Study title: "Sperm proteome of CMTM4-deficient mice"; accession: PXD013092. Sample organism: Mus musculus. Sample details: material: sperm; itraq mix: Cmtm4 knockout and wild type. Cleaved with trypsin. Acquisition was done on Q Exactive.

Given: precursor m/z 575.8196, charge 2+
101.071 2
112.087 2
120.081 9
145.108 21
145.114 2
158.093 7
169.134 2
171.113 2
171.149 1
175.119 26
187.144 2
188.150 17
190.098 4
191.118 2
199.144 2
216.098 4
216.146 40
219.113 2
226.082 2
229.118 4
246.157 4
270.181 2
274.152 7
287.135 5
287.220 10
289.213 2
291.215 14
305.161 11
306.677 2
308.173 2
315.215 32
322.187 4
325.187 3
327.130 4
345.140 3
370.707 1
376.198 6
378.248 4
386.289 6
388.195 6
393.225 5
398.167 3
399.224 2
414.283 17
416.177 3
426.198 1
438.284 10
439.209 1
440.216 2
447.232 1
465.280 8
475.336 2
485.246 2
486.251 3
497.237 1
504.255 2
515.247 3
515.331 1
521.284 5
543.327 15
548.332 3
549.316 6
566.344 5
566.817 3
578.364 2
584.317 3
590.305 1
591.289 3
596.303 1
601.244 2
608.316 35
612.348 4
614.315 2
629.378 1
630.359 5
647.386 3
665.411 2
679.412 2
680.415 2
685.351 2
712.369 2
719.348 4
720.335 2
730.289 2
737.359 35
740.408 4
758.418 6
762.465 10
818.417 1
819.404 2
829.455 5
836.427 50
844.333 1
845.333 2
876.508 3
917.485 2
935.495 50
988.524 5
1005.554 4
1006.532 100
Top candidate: [iTRAQ4plex]-AVVESQAFR
Match confidence: near certain
Alternatives: none
Theoretical neutral mass: 1149.6264 Da | Precursor mass error: -1.5 ppm | Explained intensity: 65% | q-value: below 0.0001 | Protein: IQ domain-containing protein N (Iqcn, A0A1D5RMD1) | Order not shown by the fragments: none
Peak identities: {"y1 +R": 175.119, "y2 +F": 322.187, "y3 +A": 393.225, "y4 +Q": 521.284, "y5 +S": 608.316, "y6 +E": 737.359, "y7 +V": 836.427, "y8 +V": 935.495, "b1 +[iTRAQ4plex]-A": 216.146, "b2 +V": 315.215, "b3 +V": 414.283, "b4 +E": 543.327, "b5 +S": 630.359, "b6 +Q": 758.418, "b7 +A": 829.455, "y1-NH3": 158.093, "y2-NH3": 305.161, "y3-NH3": 376.198, "y4-NH3": 504.255, "y5-H2O": 590.305, "y5-NH3": 591.289, "y6-H2O": 719.348, "y6-NH3": 720.335, "y7-H2O": 818.417, "y7-NH3": 819.404, "y8-H2O": 917.485, "b5-H2O": 612.348, "b6-H2O": 740.408, "a1": 188.150, "a2": 287.220, "a3": 386.289, "a4": 515.331, "p-H2O^2": 566.817, "int. VV-CO": 171.149, "int. AF-CO": 191.118, "int. VV": 199.144, "int. SQ": 216.098, "int. AF": 219.113, "int. VE": 229.118, "int. SQA": 287.135, "int. ESQ-H2O": 327.130, "int. ESQ": 345.140, "int. ESQA": 416.177, "Imm-Q": 101.071, "Imm-R-NH3": 112.087, "Imm-F": 120.081, "tag ion": 145.108}